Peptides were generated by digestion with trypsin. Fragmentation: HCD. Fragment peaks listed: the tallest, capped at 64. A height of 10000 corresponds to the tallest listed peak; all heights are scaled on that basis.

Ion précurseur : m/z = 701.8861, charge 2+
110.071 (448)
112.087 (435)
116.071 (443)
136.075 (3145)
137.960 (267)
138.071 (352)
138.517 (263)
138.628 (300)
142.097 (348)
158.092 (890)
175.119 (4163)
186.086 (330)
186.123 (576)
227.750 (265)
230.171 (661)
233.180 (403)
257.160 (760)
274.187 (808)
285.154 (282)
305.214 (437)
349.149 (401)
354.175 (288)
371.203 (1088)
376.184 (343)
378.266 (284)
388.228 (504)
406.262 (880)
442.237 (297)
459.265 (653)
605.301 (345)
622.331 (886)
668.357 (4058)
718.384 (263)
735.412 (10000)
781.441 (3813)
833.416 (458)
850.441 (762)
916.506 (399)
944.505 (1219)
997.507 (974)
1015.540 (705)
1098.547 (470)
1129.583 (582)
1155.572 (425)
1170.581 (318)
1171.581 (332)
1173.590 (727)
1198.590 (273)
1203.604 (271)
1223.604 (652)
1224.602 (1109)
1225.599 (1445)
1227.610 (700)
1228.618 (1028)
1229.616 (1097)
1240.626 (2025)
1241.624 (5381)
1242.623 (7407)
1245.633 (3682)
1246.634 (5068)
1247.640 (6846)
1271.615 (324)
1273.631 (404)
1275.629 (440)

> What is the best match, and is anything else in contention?
[TMTpro]-TFDLYANVR - 99%

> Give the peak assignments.
y1 175.119, y2 274.187, y3 388.228, y4 459.265, y5 622.331, y6 735.412, y7 850.441, y8 997.507, b1 406.262, b3 668.357, b4 781.441, b5 944.505, b6 1015.540, b7 1129.583, y1-NH3 158.092, y2-NH3 257.160, y3-NH3 371.203, y4-NH3 442.237, y5-NH3 605.301, y6-NH3 718.384, y7-NH3 833.416, a1 378.266, a5 916.506, internal AN 186.086, internal ANV 285.154, internal YAN 349.149, internal FDL 376.184, Imm-R-NH3 112.087, Imm-Y 136.075, tag ion 305.214

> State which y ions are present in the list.
y1, y2, y3, y4, y5, y6, y7 and y8.

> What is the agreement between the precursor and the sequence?
Calc. m/z 701.8861, error 0.0 ppm.

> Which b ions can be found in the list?
b1, b3, b4, b5, b6 and b7.